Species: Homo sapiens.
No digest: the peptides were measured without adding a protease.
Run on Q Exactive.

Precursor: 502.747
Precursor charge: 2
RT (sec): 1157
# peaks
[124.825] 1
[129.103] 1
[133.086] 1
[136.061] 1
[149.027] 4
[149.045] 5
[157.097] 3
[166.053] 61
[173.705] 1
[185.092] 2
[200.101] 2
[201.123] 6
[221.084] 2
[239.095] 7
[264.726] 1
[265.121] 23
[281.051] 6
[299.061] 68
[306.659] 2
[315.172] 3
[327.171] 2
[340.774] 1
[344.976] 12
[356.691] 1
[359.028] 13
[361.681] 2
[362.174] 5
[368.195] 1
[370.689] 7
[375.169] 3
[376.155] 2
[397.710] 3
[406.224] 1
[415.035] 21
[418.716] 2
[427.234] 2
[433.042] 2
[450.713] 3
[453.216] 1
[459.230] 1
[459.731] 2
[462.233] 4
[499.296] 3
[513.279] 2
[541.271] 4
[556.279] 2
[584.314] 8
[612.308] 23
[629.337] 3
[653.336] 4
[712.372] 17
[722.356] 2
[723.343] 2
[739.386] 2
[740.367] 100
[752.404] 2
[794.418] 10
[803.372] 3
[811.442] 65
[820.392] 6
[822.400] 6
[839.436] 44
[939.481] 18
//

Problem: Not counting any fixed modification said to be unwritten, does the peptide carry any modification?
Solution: Yes, it carries oxidation on M9.

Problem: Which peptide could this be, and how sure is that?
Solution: SPERAAQVM[Oxidation] 99%

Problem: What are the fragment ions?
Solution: a2 = 157.097; y1 = 166.053; b2 = 185.092; int AQ = 200.101; y2-CH4SO = 201.123; y2 = 265.121; b6^2 = 306.659; b7-H2O^2 = 361.681; b7-NH3^2 = 362.174; b7^2 = 370.689; y3-H2O = 375.169; y3-NH3 = 376.155; y8-NH3^2 = 450.713; y8^2 = 459.230; a5 = 513.279; b5 = 541.271; a6 = 584.314; b6 = 612.308; int PERAAQ = 653.336; a7 = 712.372; b7-H2O = 722.356; b7-NH3 = 723.343; b7 = 740.367; y7-NH3 = 803.372; a8 = 811.442; y7 = 820.392; b8 = 839.436

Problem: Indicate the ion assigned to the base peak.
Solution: At m/z 740.367 the ion is b7, which denotes the first 7 residues (SPERAAQ), charge 1+.

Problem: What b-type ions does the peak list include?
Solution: b2, b5, b6, b7 and b8.

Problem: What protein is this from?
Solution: Far upstream element-binding protein 3 (FUBP3, Q96I24), residues 296 to 304.